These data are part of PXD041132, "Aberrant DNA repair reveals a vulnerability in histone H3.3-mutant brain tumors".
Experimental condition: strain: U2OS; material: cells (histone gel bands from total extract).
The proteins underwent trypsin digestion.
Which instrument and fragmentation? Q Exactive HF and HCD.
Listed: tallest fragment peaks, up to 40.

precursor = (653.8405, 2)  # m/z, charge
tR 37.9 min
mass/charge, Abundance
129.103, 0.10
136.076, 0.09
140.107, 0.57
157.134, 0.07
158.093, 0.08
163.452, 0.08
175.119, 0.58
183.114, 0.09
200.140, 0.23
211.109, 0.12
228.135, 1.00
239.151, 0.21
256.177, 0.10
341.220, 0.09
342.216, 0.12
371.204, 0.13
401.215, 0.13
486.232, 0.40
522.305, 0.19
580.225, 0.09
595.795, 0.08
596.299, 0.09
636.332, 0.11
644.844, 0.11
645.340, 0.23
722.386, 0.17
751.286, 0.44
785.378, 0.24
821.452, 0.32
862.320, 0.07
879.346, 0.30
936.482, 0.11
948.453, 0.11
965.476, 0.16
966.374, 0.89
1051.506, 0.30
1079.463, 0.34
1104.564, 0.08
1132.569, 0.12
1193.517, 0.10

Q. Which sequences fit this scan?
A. VRDDVAEYK[Propionyl]R (prob. 90%)

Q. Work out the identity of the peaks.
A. 136.076 is Imm-Y, 158.093 is y1-NH3, 175.119 is y1, 239.151 is b2-NH3, 256.177 is b2, 342.216 is y2-NH3, 371.204 is b3, 486.232 is b4, 522.305 is y3, 595.795 is y9-NH3++, 596.299 is y9-NH3++ isotope, 644.844 is p-H2O++, 722.386 is y5, 785.378 is b7, 821.452 is y6, 936.482 is y7, 948.453 is b8, 1051.506 is y8, 1104.564 is a9, 1132.569 is b9

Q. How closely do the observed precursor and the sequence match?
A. From the calculated m/z, 653.8411, an error of -1.0 ppm follows.